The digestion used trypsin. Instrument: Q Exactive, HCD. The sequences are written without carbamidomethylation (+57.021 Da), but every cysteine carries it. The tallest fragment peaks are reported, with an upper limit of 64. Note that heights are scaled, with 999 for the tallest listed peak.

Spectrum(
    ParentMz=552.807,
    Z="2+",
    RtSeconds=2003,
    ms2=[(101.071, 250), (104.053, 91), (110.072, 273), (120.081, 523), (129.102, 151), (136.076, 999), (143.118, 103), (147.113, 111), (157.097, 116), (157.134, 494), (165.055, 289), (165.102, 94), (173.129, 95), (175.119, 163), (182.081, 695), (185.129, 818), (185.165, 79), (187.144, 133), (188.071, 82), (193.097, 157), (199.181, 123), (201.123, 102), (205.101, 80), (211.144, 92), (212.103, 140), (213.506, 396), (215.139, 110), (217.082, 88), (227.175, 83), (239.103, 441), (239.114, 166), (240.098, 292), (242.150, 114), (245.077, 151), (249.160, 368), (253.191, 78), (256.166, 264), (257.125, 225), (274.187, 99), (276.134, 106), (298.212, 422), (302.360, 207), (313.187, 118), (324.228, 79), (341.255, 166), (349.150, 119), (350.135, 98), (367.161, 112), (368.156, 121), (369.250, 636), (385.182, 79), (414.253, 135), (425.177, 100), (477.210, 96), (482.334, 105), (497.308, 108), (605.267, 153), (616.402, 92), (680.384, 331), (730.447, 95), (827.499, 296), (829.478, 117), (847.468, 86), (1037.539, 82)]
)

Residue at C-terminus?
That is tyrosine (Y).

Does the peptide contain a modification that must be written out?
No.

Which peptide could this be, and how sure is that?
  IALAIQQQGY	firm

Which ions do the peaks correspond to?
imm. Q = 101.071; imm. Y = 136.076; a2 = 157.134; y1 = 182.081; b2 = 185.129; y2 = 239.103; internal ALA = 256.166; b3 = 298.212; internal AIQ = 313.187; a4 = 341.255; y3-H2O = 349.150; y3-NH3 = 350.135; y3 = 367.161; b4 = 369.250; internal QQQ = 385.182; y4-H2O = 477.210; b5 = 482.334